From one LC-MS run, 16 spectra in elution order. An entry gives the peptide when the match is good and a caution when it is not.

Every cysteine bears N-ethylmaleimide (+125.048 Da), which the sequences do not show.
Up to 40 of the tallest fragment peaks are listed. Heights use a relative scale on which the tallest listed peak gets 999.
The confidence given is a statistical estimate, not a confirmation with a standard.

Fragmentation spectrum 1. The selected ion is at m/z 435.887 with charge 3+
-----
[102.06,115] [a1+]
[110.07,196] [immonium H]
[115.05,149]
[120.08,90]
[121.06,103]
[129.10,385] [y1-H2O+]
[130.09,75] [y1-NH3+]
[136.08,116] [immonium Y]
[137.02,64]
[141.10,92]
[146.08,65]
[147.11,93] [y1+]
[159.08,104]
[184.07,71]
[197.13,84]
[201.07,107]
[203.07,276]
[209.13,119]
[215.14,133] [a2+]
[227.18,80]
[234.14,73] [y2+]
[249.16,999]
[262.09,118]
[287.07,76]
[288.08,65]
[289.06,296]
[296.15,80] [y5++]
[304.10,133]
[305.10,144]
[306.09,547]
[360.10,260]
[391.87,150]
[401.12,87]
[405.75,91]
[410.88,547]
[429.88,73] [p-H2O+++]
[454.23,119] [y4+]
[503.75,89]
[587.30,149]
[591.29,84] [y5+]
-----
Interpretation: ELK[+114.0429]TEHGYSK 70%
Observed mass: 1304.639 Da

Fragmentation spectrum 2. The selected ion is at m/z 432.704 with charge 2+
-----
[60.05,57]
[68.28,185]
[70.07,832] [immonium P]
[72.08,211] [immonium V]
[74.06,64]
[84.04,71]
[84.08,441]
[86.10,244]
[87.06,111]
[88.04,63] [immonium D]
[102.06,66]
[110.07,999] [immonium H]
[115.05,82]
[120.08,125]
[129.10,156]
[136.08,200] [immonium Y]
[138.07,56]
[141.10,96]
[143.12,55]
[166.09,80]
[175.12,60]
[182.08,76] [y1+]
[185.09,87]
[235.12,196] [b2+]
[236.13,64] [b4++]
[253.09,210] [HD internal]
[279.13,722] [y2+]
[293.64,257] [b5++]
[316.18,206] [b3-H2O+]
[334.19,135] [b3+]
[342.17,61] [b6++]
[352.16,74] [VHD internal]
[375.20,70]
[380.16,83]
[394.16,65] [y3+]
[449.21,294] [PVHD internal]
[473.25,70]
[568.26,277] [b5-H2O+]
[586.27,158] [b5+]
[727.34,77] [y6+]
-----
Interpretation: HPVHDPY 99%
Calculated mass: 863.3926 Da; Protein: PI31_Prot_N domain-containing protein (CELE_F09E5.7, Q19257); Observed mass: 863.393 Da; Specificity: one end was not made by the enzyme

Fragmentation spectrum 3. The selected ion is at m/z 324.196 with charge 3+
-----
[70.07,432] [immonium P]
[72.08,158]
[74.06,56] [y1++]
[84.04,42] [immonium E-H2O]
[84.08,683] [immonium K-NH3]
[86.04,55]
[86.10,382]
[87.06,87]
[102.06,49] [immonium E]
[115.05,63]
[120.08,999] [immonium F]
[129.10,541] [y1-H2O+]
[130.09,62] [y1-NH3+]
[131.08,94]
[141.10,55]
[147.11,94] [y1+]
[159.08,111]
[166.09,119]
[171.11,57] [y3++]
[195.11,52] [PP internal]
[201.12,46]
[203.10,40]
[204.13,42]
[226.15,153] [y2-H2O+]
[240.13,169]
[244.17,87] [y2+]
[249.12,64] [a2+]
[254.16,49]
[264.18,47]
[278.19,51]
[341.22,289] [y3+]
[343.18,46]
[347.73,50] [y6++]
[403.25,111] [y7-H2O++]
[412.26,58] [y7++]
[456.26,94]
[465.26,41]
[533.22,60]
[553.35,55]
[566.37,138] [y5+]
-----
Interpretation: FEKPKPPK 99%
Calculated mass: 969.5648 Da; Observed mass: 969.566 Da; Specificity: one end was not made by the enzyme

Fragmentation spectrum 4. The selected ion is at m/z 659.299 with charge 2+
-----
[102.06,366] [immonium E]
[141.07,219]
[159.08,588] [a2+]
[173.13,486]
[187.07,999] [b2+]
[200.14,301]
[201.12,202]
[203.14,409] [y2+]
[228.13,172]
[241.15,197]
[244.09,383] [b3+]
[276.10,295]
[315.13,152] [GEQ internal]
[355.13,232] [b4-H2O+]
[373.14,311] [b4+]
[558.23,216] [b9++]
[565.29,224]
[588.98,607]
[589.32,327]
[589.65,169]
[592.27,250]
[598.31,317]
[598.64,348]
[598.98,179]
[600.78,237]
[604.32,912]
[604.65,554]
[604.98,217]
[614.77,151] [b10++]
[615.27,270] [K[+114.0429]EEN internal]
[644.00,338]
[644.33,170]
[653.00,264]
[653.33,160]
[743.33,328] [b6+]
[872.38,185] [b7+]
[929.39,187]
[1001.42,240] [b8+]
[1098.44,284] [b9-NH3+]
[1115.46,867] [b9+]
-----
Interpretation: GEGEQK[+114.0429]EENIA 99%
Calculated mass: 1316.5844 Da; Protein: Caveolin-1 (cav-1, Q94051); Observed mass: 1316.583 Da; Specificity: one end was not made by the enzyme

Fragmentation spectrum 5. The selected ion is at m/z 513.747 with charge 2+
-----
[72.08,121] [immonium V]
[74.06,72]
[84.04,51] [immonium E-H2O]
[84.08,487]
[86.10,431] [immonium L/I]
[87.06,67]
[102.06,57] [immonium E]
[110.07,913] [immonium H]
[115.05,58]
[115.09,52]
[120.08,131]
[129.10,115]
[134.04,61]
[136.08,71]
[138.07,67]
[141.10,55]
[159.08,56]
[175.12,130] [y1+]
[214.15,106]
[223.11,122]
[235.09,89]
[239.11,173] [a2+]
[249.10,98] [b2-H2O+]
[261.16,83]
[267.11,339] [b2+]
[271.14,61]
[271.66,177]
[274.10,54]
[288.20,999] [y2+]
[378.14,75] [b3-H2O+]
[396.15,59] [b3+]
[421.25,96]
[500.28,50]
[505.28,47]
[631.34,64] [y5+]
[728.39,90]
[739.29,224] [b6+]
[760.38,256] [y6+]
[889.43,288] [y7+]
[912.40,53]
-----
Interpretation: HEEVEDLR 99%
Calculated mass: 1025.4778 Da; Protein: Paramyosin (unc-15, P10567); Observed mass: 1025.479 Da; Specificity: one end was not made by the enzyme

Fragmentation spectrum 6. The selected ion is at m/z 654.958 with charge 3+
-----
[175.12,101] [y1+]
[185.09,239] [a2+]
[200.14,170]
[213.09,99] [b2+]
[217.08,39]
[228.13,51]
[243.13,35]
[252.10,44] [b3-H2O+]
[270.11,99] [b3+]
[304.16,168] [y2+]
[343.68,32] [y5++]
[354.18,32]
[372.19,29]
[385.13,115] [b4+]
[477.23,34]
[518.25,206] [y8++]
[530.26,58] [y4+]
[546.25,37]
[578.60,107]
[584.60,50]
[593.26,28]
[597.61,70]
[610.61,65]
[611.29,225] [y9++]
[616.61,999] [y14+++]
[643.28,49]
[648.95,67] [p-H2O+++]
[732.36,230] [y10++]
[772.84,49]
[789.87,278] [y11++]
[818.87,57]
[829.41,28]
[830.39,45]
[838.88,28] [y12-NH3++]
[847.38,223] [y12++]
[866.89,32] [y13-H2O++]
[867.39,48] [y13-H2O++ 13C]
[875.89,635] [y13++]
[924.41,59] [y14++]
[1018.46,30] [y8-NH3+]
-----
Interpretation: DPGDDK[+114.0429]WGYERPEER 99%
Calculated mass: 1961.8504 Da; Protein: Probable ubiquitin-conjugating enzyme E2 7 (ubc-7, P34477); Observed mass: 1961.852 Da; Specificity: one end was not made by the enzyme

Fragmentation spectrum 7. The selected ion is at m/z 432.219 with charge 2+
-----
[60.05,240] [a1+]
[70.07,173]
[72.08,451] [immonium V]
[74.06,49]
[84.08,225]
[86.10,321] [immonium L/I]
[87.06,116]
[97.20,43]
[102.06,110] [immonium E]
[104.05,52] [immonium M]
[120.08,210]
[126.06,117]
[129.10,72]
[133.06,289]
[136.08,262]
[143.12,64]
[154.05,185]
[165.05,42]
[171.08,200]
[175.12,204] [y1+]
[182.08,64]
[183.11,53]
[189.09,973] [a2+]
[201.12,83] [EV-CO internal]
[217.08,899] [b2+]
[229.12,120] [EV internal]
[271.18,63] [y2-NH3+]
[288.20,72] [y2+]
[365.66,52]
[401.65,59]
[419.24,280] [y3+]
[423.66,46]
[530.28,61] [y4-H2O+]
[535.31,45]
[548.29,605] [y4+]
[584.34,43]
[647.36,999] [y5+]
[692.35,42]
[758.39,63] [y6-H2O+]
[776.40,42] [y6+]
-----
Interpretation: SEVEMLR 99%
Calculated mass: 862.4219 Da; Protein: Intermediate filament protein ifb-1 (ifb-1, Q19289); Observed mass: 862.423 Da; Specificity: one end was not made by the enzyme

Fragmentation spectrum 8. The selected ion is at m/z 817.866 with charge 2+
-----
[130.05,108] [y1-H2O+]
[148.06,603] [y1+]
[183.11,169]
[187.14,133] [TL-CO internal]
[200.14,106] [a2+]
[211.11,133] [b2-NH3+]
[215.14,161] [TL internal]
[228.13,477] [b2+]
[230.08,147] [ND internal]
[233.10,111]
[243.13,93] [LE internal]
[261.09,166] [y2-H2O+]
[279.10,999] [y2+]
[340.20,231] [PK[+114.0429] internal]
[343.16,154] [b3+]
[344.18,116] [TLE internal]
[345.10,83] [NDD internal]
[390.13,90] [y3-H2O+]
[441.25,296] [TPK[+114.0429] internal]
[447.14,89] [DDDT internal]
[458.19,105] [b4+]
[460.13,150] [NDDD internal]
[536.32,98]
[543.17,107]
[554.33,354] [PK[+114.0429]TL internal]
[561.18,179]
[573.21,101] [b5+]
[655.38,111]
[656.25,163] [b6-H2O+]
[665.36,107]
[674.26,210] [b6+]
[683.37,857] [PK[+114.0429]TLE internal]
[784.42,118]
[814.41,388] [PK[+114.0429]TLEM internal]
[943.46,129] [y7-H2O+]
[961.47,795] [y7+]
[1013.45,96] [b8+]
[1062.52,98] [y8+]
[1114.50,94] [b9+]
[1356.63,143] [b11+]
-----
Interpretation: INDDDTPK[+114.0429]TLEME 99%
Calculated mass: 1633.7141 Da; Protein: Small ubiquitin-related modifier (smo-1, P55853); Observed mass: 1633.717 Da; Specificity: one end was not made by the enzyme

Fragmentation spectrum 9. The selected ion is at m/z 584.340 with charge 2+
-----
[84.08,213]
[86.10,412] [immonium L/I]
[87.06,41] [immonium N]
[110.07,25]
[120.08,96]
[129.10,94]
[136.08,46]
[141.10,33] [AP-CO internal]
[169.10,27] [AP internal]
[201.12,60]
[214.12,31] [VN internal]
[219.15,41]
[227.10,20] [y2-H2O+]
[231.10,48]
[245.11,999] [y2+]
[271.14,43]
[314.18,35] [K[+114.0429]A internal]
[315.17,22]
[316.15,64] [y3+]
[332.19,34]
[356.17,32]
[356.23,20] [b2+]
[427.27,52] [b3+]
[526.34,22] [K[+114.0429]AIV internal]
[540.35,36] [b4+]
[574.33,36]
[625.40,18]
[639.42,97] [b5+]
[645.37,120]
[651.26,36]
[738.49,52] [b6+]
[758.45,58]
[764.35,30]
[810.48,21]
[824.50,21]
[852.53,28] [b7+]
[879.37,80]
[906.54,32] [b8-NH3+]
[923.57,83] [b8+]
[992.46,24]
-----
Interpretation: IK[+114.0429]AIVVNAPE 99%
Calculated mass: 1166.6659 Da; Protein: UV excision repair protein RAD23 (rad-23, Q23451); Observed mass: 1166.665 Da; Specificity: one end was not made by the enzyme

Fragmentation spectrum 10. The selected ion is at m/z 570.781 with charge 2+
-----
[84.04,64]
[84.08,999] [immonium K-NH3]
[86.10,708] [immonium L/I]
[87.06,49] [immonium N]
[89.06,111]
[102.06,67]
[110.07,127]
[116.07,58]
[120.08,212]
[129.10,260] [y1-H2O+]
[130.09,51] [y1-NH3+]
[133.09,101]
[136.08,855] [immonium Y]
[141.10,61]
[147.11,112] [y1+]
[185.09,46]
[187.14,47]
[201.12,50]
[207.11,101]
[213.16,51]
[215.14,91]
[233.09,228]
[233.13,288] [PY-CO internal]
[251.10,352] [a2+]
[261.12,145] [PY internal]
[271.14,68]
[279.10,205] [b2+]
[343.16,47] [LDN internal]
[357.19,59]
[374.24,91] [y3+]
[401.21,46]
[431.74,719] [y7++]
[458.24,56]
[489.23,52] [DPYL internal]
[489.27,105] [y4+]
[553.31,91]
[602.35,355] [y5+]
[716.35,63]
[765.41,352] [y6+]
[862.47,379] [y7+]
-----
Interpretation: YDPYLDNLK 99%
Calculated mass: 1139.5499 Da; Protein: SHSP domain-containing protein (hsp-25, Q17849); Observed mass: 1139.547 Da; Specificity: one end was not made by the enzyme

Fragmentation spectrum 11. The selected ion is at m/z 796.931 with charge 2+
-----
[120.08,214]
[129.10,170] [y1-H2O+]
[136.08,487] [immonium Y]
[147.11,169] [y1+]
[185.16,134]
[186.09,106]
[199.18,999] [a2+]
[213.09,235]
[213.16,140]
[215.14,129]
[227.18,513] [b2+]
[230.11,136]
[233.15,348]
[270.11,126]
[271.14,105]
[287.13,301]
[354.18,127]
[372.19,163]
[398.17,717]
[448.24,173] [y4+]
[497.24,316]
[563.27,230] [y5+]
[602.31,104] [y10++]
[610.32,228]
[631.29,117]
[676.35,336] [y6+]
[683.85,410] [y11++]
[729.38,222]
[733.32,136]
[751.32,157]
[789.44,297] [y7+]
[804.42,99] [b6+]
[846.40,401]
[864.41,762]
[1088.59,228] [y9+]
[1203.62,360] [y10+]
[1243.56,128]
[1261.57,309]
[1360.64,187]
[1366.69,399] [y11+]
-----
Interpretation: LIYN[+0.9840]GK[+114.0429]ILDDSVK 90%
Calculated mass: 1591.8457 Da; Protein: UV excision repair protein RAD23 (rad-23, Q23451); Observed mass: 1591.847 Da

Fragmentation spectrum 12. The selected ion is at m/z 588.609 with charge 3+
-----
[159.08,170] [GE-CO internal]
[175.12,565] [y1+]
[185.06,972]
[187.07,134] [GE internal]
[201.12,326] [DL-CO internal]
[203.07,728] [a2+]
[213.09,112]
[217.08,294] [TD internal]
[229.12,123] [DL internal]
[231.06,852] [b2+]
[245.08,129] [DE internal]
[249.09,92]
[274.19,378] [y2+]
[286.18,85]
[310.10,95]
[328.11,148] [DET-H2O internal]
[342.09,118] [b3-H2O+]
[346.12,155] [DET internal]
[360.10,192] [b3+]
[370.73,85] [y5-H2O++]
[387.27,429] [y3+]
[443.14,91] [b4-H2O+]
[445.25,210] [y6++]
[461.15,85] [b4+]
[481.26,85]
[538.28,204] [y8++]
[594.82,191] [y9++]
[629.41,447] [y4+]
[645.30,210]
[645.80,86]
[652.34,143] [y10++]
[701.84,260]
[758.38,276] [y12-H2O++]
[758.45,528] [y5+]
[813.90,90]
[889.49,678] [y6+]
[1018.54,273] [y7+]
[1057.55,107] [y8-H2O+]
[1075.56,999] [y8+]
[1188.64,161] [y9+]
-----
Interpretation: DDETDLGEMEK[+114.0429]LVR 99%
Calculated mass: 1762.8043 Da; Observed mass: 1762.805 Da; Specificity: one end was not made by the enzyme

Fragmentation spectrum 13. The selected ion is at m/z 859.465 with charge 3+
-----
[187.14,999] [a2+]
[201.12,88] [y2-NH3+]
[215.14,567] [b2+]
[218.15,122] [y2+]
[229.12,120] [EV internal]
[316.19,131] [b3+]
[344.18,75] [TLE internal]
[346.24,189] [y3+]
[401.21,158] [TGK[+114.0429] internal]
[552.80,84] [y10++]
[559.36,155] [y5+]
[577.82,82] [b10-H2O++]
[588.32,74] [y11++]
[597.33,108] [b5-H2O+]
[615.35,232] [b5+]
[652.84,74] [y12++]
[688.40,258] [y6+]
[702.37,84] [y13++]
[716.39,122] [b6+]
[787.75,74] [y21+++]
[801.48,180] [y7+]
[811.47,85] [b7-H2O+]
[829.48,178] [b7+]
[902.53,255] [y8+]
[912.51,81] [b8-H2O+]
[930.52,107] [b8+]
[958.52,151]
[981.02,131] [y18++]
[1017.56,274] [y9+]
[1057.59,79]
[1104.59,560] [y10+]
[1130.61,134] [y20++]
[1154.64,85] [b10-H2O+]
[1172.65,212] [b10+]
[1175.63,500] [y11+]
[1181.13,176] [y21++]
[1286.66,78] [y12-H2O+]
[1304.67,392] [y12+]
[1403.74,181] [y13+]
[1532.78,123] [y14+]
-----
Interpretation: TLTGK[+114.0429]TITLEVEASDTIENVKAK via the M+1 peak 99%
Calculated mass: 2574.3752 Da; Observed mass: 2575.373 Da (M+1 peak)

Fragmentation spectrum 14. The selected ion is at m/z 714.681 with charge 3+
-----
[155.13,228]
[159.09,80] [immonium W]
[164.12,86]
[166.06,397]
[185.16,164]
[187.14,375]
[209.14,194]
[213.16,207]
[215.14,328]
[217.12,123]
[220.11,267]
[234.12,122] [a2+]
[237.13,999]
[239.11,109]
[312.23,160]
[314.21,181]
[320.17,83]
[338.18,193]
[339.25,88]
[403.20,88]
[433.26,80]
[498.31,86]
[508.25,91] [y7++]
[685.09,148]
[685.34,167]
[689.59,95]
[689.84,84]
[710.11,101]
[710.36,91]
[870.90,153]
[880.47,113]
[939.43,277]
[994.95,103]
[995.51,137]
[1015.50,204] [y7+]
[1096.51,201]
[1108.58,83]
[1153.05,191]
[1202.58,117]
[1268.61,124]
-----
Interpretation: NFSADDPLGPLPEGWEK[+114.0429]R 45%
Observed mass: 2141.021 Da

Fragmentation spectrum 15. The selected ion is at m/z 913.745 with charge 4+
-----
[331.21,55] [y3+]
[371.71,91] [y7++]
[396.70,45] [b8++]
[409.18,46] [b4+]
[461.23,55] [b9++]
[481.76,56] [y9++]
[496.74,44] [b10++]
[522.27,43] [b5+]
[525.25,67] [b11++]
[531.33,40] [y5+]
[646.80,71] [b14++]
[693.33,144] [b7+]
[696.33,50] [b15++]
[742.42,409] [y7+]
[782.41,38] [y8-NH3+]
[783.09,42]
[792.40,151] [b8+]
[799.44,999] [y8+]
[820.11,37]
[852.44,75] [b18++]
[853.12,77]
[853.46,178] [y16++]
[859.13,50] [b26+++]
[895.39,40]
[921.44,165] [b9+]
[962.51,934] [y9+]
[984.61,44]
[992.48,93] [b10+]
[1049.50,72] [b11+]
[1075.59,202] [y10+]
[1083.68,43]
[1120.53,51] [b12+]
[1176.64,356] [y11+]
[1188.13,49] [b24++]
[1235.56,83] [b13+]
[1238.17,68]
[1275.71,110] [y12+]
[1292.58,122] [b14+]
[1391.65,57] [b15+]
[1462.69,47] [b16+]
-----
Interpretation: HVGDLGNVEAGADGVAKIKLTDTLVTLYGPNTVVGR via the M+2 peak 99%
Calculated mass: 3648.9475 Da; Protein: Superoxide dismutase [Cu-Zn] (sod-1, P34697); Observed mass: 3650.951 Da (M+2 peak)

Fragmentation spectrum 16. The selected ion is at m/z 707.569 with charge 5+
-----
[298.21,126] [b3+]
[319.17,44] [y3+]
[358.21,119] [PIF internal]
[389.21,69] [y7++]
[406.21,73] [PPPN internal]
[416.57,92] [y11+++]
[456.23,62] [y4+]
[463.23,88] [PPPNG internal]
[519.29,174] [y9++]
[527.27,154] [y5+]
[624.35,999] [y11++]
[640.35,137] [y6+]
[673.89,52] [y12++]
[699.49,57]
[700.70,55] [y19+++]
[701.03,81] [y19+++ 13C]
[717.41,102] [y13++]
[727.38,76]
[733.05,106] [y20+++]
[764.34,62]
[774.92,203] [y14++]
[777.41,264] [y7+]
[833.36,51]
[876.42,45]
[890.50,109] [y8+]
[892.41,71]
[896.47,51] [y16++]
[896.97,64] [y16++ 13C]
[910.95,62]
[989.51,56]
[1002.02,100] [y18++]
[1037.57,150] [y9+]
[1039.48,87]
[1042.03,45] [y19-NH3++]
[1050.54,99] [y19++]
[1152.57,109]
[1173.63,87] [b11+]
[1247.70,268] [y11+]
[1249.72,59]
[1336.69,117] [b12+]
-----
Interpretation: ALLFDNNTGKVYPPPNGWDSVPIFIHLAHGSR via the M+1 peak 99%
Calculated mass: 3531.8052 Da; Protein: AMPK1_CBM domain-containing protein (CELE_F46H5.7, H2L049); Observed mass: 3532.809 Da (M+1 peak)

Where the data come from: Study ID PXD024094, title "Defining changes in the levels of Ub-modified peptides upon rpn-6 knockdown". Source organism: Caenorhabditis elegans. Study of how proteasome loss changes ubiquitinated peptides in young adult Caenorhabditis elegans. Day-5 adult worms were fed control vector RNAi or rpn-6 RNAi, and diGly-modified peptides were enriched and quantified label-free. Digestion was done with trypsin. Spectra from Q Exactive HF, fragmentation method HCD.